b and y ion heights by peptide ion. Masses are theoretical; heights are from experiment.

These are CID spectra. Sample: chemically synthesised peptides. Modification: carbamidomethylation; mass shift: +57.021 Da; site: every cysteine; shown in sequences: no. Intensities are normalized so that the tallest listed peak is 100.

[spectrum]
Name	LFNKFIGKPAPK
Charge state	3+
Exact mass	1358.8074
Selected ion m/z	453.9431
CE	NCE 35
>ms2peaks
peak_mz:147.113 relInt:1 ann:y1
peak_mz:206.631 relInt:1 ann:y4^2
peak_mz:244.166 relInt:7 ann:y2
peak_mz:261.160 relInt:11 ann:b2
peak_mz:299.190 relInt:2 ann:y6^2
peak_mz:355.732 relInt:3 ann:y7^2
peak_mz:382.229 relInt:2 ann:b6^2
peak_mz:410.739 relInt:1 ann:b7^2
peak_mz:412.255 relInt:18 ann:y4
peak_mz:429.266 relInt:14 ann:y8^2
peak_mz:474.787 relInt:1 ann:b8^2
peak_mz:493.313 relInt:3 ann:y9^2
peak_mz:503.298 relInt:8 ann:b4
peak_mz:523.313 relInt:1 ann:b9^2
peak_mz:540.350 relInt:3 ann:y5
peak_mz:550.335 relInt:88 ann:y10^2
peak_mz:558.832 relInt:6 ann:b10^2
peak_mz:597.372 relInt:13 ann:y6
peak_mz:607.358 relInt:5 ann:b11^2
peak_mz:623.869 relInt:100 ann:y11^2
peak_mz:650.366 relInt:5 ann:b5
peak_mz:710.456 relInt:3 ann:y7
peak_mz:763.450 relInt:4 ann:b6
peak_mz:820.472 relInt:2 ann:b7
peak_mz:857.524 relInt:3 ann:y8

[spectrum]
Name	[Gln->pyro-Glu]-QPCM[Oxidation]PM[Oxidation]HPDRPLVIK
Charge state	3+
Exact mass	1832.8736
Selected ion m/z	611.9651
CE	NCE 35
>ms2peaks
peak_mz:209.092 relInt:4 ann:b2
peak_mz:260.197 relInt:4 ann:y2
peak_mz:359.265 relInt:2 ann:y3
peak_mz:363.255 relInt:5 ann:y6^2
peak_mz:369.123 relInt:46 ann:b3
peak_mz:420.769 relInt:2 ann:y7^2
peak_mz:449.156 relInt:2 ann:b7^2
peak_mz:469.295 relInt:28 ann:y8^2
peak_mz:472.349 relInt:2 ann:y4
peak_mz:497.683 relInt:5 ann:b8^2
peak_mz:516.158 relInt:16 ann:b4
peak_mz:537.825 relInt:18 ann:y9^2
peak_mz:555.196 relInt:5 ann:b9^2
peak_mz:569.402 relInt:49 ann:y5
peak_mz:633.247 relInt:4 ann:b10^2
peak_mz:659.869 relInt:100 ann:y11^2
peak_mz:681.773 relInt:4 ann:b11^2
peak_mz:725.503 relInt:5 ann:y6
peak_mz:733.386 relInt:31 ann:y12^2
peak_mz:738.315 relInt:12 ann:b12^2
peak_mz:760.246 relInt:5 ann:b6
peak_mz:787.849 relInt:32 ann:b13^2
peak_mz:813.402 relInt:18 ann:y13^2
peak_mz:840.530 relInt:2 ann:y7
peak_mz:844.391 relInt:44 ann:b14^2
peak_mz:861.928 relInt:35 ann:y14^2
peak_mz:897.305 relInt:6 ann:b7
peak_mz:937.583 relInt:5 ann:y8
peak_mz:994.358 relInt:1 ann:b8
peak_mz:1074.642 relInt:2 ann:y9
peak_mz:1109.385 relInt:2 ann:b9

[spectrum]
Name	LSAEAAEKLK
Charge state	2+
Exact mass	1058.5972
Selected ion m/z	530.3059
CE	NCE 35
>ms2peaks
peak_mz:201.123 relInt:19 ann:b2
peak_mz:260.197 relInt:8 ann:y2
peak_mz:272.160 relInt:8 ann:b3
peak_mz:330.208 relInt:4 ann:y6^2
peak_mz:388.292 relInt:20 ann:y3
peak_mz:394.729 relInt:5 ann:y7^2
peak_mz:400.711 relInt:2 ann:b8^2
peak_mz:401.203 relInt:9 ann:b4
peak_mz:430.248 relInt:63 ann:y8^2
peak_mz:457.253 relInt:1 ann:b9^2
peak_mz:472.240 relInt:7 ann:b5
peak_mz:473.764 relInt:100 ann:y9^2
peak_mz:517.334 relInt:16 ann:y4
peak_mz:543.277 relInt:2 ann:b6
peak_mz:588.372 relInt:43 ann:y5
peak_mz:659.409 relInt:66 ann:y6
peak_mz:672.320 relInt:9 ann:b7
peak_mz:788.451 relInt:32 ann:y7
peak_mz:800.415 relInt:7 ann:b8
peak_mz:859.488 relInt:47 ann:y8
peak_mz:913.499 relInt:22 ann:b9
peak_mz:946.520 relInt:14 ann:y9

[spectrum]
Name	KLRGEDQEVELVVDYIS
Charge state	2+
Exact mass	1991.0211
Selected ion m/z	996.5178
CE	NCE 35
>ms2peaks
peak_mz:497.224 relInt:2 ann:y4
peak_mz:528.278 relInt:2 ann:b9^2
peak_mz:584.352 relInt:3 ann:b5
peak_mz:592.799 relInt:2 ann:b10^2
peak_mz:596.293 relInt:7 ann:y5
peak_mz:649.341 relInt:7 ann:b11^2
peak_mz:695.361 relInt:1 ann:y6
peak_mz:698.875 relInt:14 ann:b12^2
peak_mz:699.378 relInt:21 ann:b6
peak_mz:748.409 relInt:15 ann:b13^2
peak_mz:805.923 relInt:37 ann:b14^2
peak_mz:808.445 relInt:3 ann:y7
peak_mz:827.437 relInt:4 ann:b7
peak_mz:875.928 relInt:3 ann:y15^2
peak_mz:887.455 relInt:37 ann:b15^2
peak_mz:932.470 relInt:4 ann:y16^2
peak_mz:937.488 relInt:5 ann:y8
peak_mz:943.997 relInt:100 ann:b16^2
peak_mz:956.480 relInt:9 ann:b8
peak_mz:1055.548 relInt:12 ann:b9
peak_mz:1184.591 relInt:9 ann:b10
peak_mz:1293.657 relInt:4 ann:y11
peak_mz:1297.675 relInt:12 ann:b11
peak_mz:1396.743 relInt:16 ann:b12
peak_mz:1495.812 relInt:5 ann:b13
peak_mz:1610.838 relInt:2 ann:b14

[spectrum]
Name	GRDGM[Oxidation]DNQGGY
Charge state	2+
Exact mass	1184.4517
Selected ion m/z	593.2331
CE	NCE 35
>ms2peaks
peak_mz:182.081 relInt:27 ann:y1
peak_mz:214.130 relInt:2 ann:b2
peak_mz:239.103 relInt:20 ann:y2
peak_mz:296.124 relInt:30 ann:y3
peak_mz:329.157 relInt:2 ann:b3
peak_mz:386.178 relInt:7 ann:b4
peak_mz:424.183 relInt:22 ann:y4
peak_mz:445.675 relInt:16 ann:b8^2
peak_mz:474.185 relInt:14 ann:b9^2
peak_mz:502.696 relInt:63 ann:b10^2
peak_mz:533.214 relInt:37 ann:b5
peak_mz:538.226 relInt:22 ann:y5
peak_mz:648.241 relInt:23 ann:b6
peak_mz:653.253 relInt:9 ann:y6
peak_mz:762.284 relInt:36 ann:b7
peak_mz:800.288 relInt:1 ann:y7
peak_mz:890.342 relInt:100 ann:b8
peak_mz:947.364 relInt:29 ann:b9
peak_mz:972.336 relInt:11 ann:y9
peak_mz:1004.385 relInt:22 ann:b10

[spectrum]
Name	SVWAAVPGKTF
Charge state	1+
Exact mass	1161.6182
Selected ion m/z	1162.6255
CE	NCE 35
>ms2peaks
peak_mz:395.229 relInt:2 ann:y3
peak_mz:444.224 relInt:2 ann:b4
peak_mz:452.250 relInt:2 ann:y4
peak_mz:515.261 relInt:11 ann:b5
peak_mz:549.303 relInt:100 ann:y5
peak_mz:614.330 relInt:12 ann:b6
peak_mz:648.372 relInt:9 ann:y6
peak_mz:719.409 relInt:4 ann:y7
peak_mz:790.446 relInt:3 ann:y8
peak_mz:896.499 relInt:1 ann:b9
peak_mz:976.525 relInt:7 ann:y9
peak_mz:997.547 relInt:22 ann:b10

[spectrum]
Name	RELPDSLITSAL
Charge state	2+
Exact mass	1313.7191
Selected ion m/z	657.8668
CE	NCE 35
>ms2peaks
peak_mz:203.139 relInt:8 ann:y2
peak_mz:290.171 relInt:8 ann:y3
peak_mz:391.219 relInt:25 ann:y4
peak_mz:399.235 relInt:21 ann:b3
peak_mz:462.761 relInt:21 ann:b8^2
peak_mz:504.303 relInt:25 ann:y5
peak_mz:513.285 relInt:42 ann:b9^2
peak_mz:556.801 relInt:17 ann:b10^2
peak_mz:592.320 relInt:100 ann:b11^2
peak_mz:617.387 relInt:4 ann:y6
peak_mz:811.431 relInt:29 ann:b7
peak_mz:916.499 relInt:17 ann:y9
peak_mz:924.515 relInt:71 ann:b8
peak_mz:1025.563 relInt:21 ann:b9
peak_mz:1112.595 relInt:12 ann:b10
peak_mz:1183.632 relInt:4 ann:b11

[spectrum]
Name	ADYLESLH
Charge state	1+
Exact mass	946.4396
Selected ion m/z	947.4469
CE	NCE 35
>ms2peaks
peak_mz:269.161 relInt:2 ann:y2
peak_mz:350.135 relInt:4 ann:b3
peak_mz:356.193 relInt:13 ann:y3
peak_mz:463.219 relInt:4 ann:b4
peak_mz:485.235 relInt:7 ann:y4
peak_mz:592.261 relInt:6 ann:b5
peak_mz:598.320 relInt:8 ann:y5
peak_mz:679.293 relInt:18 ann:b6
peak_mz:761.383 relInt:100 ann:y6
peak_mz:792.377 relInt:34 ann:b7
peak_mz:876.410 relInt:2 ann:y7

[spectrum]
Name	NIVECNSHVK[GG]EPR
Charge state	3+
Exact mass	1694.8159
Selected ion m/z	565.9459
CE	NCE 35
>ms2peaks
peak_mz:201.111 relInt:1 ann:y3^2
peak_mz:228.134 relInt:5 ann:b2
peak_mz:272.172 relInt:2 ann:y2
peak_mz:327.203 relInt:3 ann:b3
peak_mz:540.781 relInt:1 ann:y8^2
peak_mz:620.796 relInt:4 ann:y9^2
peak_mz:685.318 relInt:11 ann:y10^2
peak_mz:712.833 relInt:2 ann:b11^2
peak_mz:734.852 relInt:100 ann:y11^2

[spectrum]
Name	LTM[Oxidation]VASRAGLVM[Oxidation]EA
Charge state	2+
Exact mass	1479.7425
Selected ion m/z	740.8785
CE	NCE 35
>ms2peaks
peak_mz:219.098 relInt:1 ann:y2
peak_mz:362.174 relInt:4 ann:b3
peak_mz:366.133 relInt:56 ann:y3
peak_mz:461.243 relInt:6 ann:b4
peak_mz:465.201 relInt:31 ann:y4
peak_mz:508.781 relInt:2 ann:b10^2
peak_mz:532.280 relInt:9 ann:b5
peak_mz:558.316 relInt:3 ann:b11^2
peak_mz:578.285 relInt:10 ann:y5
peak_mz:619.312 relInt:3 ann:b6
peak_mz:631.833 relInt:34 ann:b12^2
peak_mz:633.813 relInt:7 ann:y12^2
peak_mz:635.307 relInt:20 ann:y6
peak_mz:684.336 relInt:4 ann:y13^2
peak_mz:696.355 relInt:51 ann:b13^2
peak_mz:706.344 relInt:22 ann:y7
peak_mz:775.413 relInt:27 ann:b7
peak_mz:846.450 relInt:33 ann:b8
peak_mz:862.445 relInt:11 ann:y8
peak_mz:903.472 relInt:20 ann:b9
peak_mz:949.477 relInt:29 ann:y9
peak_mz:1016.556 relInt:62 ann:b10
peak_mz:1020.514 relInt:21 ann:y10
peak_mz:1115.624 relInt:100 ann:b11
peak_mz:1119.583 relInt:9 ann:y11
peak_mz:1262.660 relInt:7 ann:b12
peak_mz:1266.618 relInt:2 ann:y12

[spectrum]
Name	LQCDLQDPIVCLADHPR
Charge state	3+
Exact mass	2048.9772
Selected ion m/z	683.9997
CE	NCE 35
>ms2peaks
peak_mz:242.150 relInt:6 ann:b2
peak_mz:272.172 relInt:1 ann:y2
peak_mz:402.181 relInt:2 ann:b3
peak_mz:409.231 relInt:3 ann:y3
peak_mz:484.243 relInt:1 ann:y8^2
peak_mz:517.208 relInt:2 ann:b4
peak_mz:589.311 relInt:7 ann:y10^2
peak_mz:595.295 relInt:2 ann:y5
peak_mz:630.292 relInt:2 ann:b5
peak_mz:646.824 relInt:10 ann:y11^2
peak_mz:710.854 relInt:8 ann:y12^2
peak_mz:758.350 relInt:1 ann:b6
peak_mz:767.396 relInt:9 ann:y13^2
peak_mz:824.909 relInt:16 ann:y14^2
peak_mz:868.409 relInt:2 ann:y7
peak_mz:873.377 relInt:2 ann:b7
peak_mz:904.925 relInt:100 ann:y15^2
peak_mz:967.478 relInt:1 ann:y8
peak_mz:1177.615 relInt:3 ann:y10